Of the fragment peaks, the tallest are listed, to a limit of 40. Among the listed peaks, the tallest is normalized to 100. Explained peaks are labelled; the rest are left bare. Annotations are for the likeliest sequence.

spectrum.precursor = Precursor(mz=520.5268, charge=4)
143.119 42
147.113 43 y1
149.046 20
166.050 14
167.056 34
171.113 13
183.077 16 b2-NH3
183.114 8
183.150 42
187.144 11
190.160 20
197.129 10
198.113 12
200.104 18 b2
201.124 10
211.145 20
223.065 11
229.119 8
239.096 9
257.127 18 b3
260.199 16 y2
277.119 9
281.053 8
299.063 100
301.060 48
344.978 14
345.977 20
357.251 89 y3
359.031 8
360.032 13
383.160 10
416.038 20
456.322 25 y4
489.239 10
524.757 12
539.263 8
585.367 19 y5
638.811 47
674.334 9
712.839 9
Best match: AQGILDEIVALDAFEVPIK, carrying a potassium ion in place of a proton (+37.956 Da) at an undetermined site (40%); or another sequence or form (60%)
Observed mass: 2078.078 Da

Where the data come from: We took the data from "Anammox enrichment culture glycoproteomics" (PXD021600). Organisms in this study: Candidatus Kuenenia stuttgartensis and Candidatus Brocadia sapporoensis. The protein sample was treated with trypsin for digestion. For these measurements the instrument was Q Exactive and fragmentation was done by HCD.